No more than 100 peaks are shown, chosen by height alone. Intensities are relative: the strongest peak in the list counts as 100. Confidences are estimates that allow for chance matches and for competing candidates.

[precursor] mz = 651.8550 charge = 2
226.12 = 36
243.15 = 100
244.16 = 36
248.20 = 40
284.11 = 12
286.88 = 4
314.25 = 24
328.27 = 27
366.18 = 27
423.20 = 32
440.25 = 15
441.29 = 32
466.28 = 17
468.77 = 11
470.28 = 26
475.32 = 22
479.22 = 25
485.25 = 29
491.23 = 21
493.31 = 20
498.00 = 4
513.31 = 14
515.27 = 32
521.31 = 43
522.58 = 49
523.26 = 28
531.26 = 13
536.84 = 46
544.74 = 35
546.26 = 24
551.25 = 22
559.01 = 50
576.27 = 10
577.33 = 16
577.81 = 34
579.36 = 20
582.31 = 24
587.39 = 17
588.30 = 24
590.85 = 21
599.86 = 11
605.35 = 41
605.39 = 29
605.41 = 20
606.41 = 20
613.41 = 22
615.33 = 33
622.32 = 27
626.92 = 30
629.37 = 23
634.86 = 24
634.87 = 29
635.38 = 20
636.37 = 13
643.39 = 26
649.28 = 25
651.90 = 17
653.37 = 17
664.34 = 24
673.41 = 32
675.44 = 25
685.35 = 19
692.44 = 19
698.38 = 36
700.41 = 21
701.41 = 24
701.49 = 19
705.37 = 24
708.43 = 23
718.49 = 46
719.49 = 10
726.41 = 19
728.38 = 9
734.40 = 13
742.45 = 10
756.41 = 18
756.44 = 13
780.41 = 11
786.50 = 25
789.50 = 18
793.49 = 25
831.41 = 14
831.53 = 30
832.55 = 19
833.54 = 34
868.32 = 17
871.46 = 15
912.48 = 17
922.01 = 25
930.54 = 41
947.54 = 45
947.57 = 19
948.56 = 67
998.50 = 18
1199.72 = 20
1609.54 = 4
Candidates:
1. NQIDNLPFLTK (confidence 99%)
Modified residues: none; Formula: C59H95N15O18; Monoisotopic mass: 1301.6980 Da; Error: -1.9 ppm; Bonds covered: 6 of 10; Taxon: Saccharomyces cerevisiae; Specificity: one end was not made by the enzyme
Peak assignments:
mz,ion
243.15,b2
718.49,y6
947.54,y8
930.54,y8-NH3
605.35,y5
248.20,y2
698.38,b6
226.12,b2-NH3
328.27,a3
701.41,y6-NH3
832.55,y7
587.39,y5-H2O
719.49,y6 M+1

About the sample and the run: The sample was obtained from Saccharomyces cerevisiae. The sample: strain: BY4741; material: isolated vacuoles; genotype: wild type; time: stationary phase. Protease: trypsin. The fragment scans are low resolution (about ±0.5 m/z).